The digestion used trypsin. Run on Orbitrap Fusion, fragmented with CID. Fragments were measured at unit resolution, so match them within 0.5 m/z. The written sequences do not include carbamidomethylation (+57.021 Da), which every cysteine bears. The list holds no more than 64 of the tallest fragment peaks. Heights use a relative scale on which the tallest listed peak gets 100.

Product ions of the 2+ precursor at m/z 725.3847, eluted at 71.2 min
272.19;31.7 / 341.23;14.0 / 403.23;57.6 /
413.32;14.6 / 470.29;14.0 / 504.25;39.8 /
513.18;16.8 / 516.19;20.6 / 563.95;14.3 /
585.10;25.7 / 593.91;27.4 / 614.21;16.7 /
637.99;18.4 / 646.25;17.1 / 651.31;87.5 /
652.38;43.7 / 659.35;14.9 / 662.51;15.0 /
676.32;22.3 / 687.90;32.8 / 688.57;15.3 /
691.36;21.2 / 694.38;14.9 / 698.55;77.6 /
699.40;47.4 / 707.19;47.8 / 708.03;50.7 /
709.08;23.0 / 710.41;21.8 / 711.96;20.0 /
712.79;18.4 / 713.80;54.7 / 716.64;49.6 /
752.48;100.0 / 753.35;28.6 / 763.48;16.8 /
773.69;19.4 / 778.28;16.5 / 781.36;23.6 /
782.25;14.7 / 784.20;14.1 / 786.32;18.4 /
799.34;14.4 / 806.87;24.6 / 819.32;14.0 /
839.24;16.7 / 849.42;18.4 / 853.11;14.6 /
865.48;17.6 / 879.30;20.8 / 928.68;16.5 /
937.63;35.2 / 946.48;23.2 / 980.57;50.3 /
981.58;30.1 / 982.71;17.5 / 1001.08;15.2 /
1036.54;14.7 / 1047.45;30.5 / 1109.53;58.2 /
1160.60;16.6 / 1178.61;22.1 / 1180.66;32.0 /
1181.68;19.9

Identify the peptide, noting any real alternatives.
VGLAEDLTFTMPR
Assignment confidence: confident
Next best: none close

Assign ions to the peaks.
y2 = 272.19, b4 = 341.23, y3 = 403.23, b5 = 470.29, y4 = 504.25, b6 = 585.10, y5 = 651.31, y5 M+1 = 652.38, b7 = 698.55, p-H2O++ = 716.64, y6 = 752.48, y6 M+1 = 753.35, b8-H2O = 781.36, b8-H2O M+1 = 782.25, b8 = 799.34, y7 = 865.48, b9 = 946.48, y8 = 980.57, y8 M+1 = 981.58, b10 = 1047.45, y9 = 1109.53, b11-H2O = 1160.60, b11 = 1178.61, y10 = 1180.66, y10 M+1 = 1181.68

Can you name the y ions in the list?
y2, y3, y4, y5, y6, y7, y8, y9 and y10.

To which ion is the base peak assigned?
Identity of m/z 752.48: y6 - the last 6 residues (TFTMPR), charge 1+.